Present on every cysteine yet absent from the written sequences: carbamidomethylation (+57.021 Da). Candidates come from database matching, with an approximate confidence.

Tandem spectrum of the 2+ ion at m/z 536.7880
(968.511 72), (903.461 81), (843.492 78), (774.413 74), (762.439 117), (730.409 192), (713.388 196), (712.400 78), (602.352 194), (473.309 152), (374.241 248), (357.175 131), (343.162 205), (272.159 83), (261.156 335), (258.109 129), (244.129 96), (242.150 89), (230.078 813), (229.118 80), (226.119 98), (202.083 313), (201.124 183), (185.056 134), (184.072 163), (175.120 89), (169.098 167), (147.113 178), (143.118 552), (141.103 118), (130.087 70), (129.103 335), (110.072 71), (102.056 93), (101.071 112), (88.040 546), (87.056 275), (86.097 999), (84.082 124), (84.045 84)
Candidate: NDIQEVLNK - 0.99
Mods: none
Formula: C45H77N13O17
Monoisotopic mass: 1071.5560 Da
Backbone bonds with an ion: 7 of 8
Residues whose order the peaks leave open: N1-D2
Interpreted peaks:
(968.511 72) = ?, (903.461 81) = ?, (843.492 78) = y7, (774.413 74) = ?, (762.439 117) = ?, (730.409 192) = y6, (713.388 196) = y6-NH3, (712.400 78) = y6-H2O, (602.352 194) = y5, (473.309 152) = y4, (374.241 248) = y3, (357.175 131) = internal DIQ, (343.162 205) = b3, (272.159 83) = ?, (261.156 335) = y2, (258.109 129) = internal QE, (244.129 96) = y2-NH3, (242.150 89) = internal IQ, (230.078 813) = b2, (229.118 80) = internal DI, (226.119 98) = ?, (202.083 313) = a2, (201.124 183) = internal DI-CO, (185.056 134) = ?, (184.072 163) = ?, (175.120 89) = ?, (169.098 167) = ?, (147.113 178) = y1, (143.118 552) = ?, (141.103 118) = ?, (130.087 70) = y1-NH3, (129.103 335) = y1-H2O, (110.072 71) = ?, (102.056 93) = immonium E, (101.071 112) = immonium Q, (88.040 546) = immonium D, (87.056 275) = a1, (86.097 999) = immonium L/I, (84.082 124) = immonium K-NH3, (84.045 84) = immonium E-H2O

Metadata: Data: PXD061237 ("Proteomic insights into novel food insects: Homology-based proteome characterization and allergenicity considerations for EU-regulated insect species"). Six edible insect species were profiled by nanoflow LC-MS/MS to build homology-based protein databases and detect allergens. The design compares species rather than treatments. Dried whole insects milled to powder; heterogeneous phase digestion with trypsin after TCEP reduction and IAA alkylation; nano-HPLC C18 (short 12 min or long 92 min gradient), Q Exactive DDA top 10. Sample details: material: dried whole insect powder. Cleavage enzyme: trypsin. These spectra were measured on Q Exactive HF.